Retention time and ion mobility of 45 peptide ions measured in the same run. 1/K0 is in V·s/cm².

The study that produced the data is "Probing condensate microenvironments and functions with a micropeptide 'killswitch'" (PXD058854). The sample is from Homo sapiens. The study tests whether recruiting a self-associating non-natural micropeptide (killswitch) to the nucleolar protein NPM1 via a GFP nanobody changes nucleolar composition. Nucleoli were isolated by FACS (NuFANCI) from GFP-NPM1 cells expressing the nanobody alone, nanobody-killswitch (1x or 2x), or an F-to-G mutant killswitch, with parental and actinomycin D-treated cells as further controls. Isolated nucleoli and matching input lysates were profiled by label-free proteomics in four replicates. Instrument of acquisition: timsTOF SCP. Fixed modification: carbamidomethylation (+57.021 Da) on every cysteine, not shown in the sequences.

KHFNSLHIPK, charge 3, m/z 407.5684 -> 1/K0 0.728, RT 16.7 min
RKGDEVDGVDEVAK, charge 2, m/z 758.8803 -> 1/K0 0.985, RT 15.0 min
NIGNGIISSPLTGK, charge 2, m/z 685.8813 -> 1/K0 0.966, RT 37.2 min
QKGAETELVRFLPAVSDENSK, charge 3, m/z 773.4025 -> 1/K0 0.940, RT 40.0 min
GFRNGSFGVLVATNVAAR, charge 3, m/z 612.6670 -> 1/K0 0.920, RT 38.9 min
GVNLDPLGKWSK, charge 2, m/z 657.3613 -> 1/K0 0.972, RT 37.0 min
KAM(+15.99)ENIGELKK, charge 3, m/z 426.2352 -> 1/K0 0.699, RT 12.6 min
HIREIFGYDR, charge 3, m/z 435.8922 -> 1/K0 0.771, RT 24.2 min
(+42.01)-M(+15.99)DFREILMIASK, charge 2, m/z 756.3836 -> 1/K0 1.037, RT 55.1 min
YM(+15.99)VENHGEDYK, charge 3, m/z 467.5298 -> 1/K0 0.781, RT 13.0 min
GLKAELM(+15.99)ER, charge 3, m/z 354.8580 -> 1/K0 0.675, RT 21.8 min
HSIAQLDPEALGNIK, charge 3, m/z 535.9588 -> 1/K0 0.833, RT 37.0 min
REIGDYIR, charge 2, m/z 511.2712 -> 1/K0 0.842, RT 20.8 min
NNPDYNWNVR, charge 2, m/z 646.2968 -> 1/K0 0.910, RT 25.4 min
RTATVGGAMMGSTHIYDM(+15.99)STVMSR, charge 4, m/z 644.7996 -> 1/K0 0.922, RT 34.3 min
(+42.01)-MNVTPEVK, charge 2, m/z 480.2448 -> 1/K0 0.813, RT 30.0 min
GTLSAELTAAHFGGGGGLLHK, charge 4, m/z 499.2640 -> 1/K0 0.832, RT 38.6 min
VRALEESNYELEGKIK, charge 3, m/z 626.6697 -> 1/K0 0.904, RT 26.3 min
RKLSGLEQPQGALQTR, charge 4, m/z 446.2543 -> 1/K0 0.780, RT 20.5 min
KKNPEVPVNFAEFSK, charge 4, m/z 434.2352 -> 1/K0 0.788, RT 32.6 min
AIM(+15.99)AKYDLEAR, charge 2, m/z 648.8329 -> 1/K0 0.992, RT 21.3 min
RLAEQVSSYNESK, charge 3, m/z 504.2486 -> 1/K0 0.799, RT 15.4 min
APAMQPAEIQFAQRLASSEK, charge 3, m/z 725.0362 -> 1/K0 0.992, RT 40.5 min
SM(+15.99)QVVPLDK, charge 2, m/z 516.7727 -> 1/K0 0.836, RT 21.3 min
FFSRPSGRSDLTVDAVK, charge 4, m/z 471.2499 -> 1/K0 0.849, RT 27.5 min
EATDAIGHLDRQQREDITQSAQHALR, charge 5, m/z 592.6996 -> 1/K0 0.873, RT 28.6 min
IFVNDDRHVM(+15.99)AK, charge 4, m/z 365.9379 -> 1/K0 0.722, RT 15.5 min
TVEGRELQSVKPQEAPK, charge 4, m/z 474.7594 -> 1/K0 0.807, RT 17.8 min
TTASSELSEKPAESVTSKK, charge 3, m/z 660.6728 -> 1/K0 0.932, RT 16.2 min
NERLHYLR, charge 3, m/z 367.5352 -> 1/K0 0.710, RT 14.5 min
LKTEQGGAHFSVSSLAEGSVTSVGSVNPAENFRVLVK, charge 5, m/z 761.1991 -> 1/K0 1.050, RT 47.2 min
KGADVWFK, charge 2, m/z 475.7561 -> 1/K0 0.815, RT 25.5 min
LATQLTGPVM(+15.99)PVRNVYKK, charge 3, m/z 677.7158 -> 1/K0 0.901, RT 27.8 min
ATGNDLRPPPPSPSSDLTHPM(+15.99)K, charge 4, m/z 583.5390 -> 1/K0 0.883, RT 22.8 min
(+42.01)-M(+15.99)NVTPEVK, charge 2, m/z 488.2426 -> 1/K0 0.817, RT 20.3 min
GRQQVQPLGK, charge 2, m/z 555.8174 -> 1/K0 0.867, RT 12.6 min
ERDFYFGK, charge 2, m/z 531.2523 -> 1/K0 0.854, RT 24.0 min
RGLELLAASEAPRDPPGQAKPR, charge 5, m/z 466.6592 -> 1/K0 0.797, RT 27.6 min
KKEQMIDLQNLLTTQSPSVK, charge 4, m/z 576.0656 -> 1/K0 0.854, RT 42.0 min
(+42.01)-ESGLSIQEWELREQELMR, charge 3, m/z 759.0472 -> 1/K0 0.924, RT 44.3 min
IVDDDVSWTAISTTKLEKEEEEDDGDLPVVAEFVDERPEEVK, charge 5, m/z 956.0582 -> 1/K0 1.134, RT 53.3 min
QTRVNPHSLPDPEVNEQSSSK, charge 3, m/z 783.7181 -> 1/K0 0.946, RT 20.7 min
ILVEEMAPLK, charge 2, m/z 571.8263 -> 1/K0 0.890, RT 38.7 min
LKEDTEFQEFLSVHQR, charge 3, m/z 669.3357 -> 1/K0 0.932, RT 37.3 min
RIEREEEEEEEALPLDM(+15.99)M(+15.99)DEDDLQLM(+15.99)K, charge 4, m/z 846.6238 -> 1/K0 0.886, RT 35.3 min